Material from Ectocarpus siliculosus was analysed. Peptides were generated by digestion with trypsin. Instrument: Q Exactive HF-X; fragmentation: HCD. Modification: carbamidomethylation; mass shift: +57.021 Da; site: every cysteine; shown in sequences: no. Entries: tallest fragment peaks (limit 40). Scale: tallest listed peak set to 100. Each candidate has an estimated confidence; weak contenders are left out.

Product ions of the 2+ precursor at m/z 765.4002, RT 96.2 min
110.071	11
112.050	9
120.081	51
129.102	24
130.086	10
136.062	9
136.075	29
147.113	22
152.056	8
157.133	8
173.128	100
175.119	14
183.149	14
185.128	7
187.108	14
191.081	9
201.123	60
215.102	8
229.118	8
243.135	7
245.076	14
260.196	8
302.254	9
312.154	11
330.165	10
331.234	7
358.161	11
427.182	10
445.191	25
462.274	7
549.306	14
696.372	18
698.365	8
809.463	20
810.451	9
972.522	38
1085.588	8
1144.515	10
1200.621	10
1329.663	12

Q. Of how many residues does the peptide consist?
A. Number of residues: 13.

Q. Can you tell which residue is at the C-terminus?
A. Lysine [K].

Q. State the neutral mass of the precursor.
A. First m/z − 1.00728, then × 2: 1528.786 Da.

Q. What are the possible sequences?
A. SLEDIYLFSMAIK
ID confidence: 0.99
Runners-up: -

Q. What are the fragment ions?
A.
m/z 120.081: imm(F)
m/z 129.102: y1-H2O
m/z 130.086: y1-NH3
m/z 136.075: imm(Y)
m/z 147.113: y1
m/z 157.133: internal-AI-CO
m/z 173.128: a2
m/z 185.128: internal-AI
m/z 201.123: b2
m/z 229.118: internal-DI
m/z 243.135: internal-LE
m/z 245.076: internal-ED
m/z 260.196: y2
m/z 312.154: b3-H2O
m/z 330.165: b3
m/z 331.234: y3
m/z 358.161: internal-LED
m/z 427.182: b4-H2O
m/z 445.191: b4
m/z 462.274: y4
m/z 549.306: y5
m/z 696.372: y6
m/z 809.463: y7
m/z 972.522: y8
m/z 1200.621: y10
m/z 1329.663: y11